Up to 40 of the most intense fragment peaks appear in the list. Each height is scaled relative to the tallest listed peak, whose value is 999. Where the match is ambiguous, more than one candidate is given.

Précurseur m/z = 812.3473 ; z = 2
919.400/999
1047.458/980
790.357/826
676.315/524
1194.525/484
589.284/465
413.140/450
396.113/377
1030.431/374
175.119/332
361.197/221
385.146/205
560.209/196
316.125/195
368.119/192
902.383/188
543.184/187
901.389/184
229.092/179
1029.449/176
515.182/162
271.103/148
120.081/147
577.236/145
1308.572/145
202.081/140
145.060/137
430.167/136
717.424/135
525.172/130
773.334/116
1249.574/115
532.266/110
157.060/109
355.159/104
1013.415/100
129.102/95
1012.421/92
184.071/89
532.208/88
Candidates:
1) SGGNNFQENSGGNWR (99%)
Elemental formula: C66H94N24O25
Calculated mass: 1622.6822 Da
Precursor mass error: -1.3 ppm
Explained intensity: 76%
Cleavages seen: 12 of 14
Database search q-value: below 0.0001
Protein: PNUTSDm protein (PNUTS, Q70HU3)
Residues: 1077-1091
Observed mass: 1622.680 Da
What each peak is: {"F immonium": 120.081, "b(2)": 145.060, "y(1)": 175.119, "b(3)-H2O": 184.071, "b(3)": 202.081, "int(NN)": 229.092, "b(4)": 316.125, "y(2)": 361.197, "b(5)-NH3": 413.140, "b(5)": 430.167, "y(4)": 532.266, "b(6)-NH3": 560.209, "b(6)": 577.236, "y(5)": 589.284, "y(6)": 676.315, "y(7)-NH3": 773.334, "y(7)": 790.357, "y(8)-H2O": 901.389, "y(8)": 919.400, "y(9)-H2O": 1029.449, "y(9)-NH3": 1030.431, "y(9)": 1047.458, "y(10)": 1194.525, "y(11)": 1308.572}

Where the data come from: The sample analysed here came from Drosophila melanogaster. Digestion protease: trypsin. Spectra were recorded on Q Exactive using HCD fragmentation.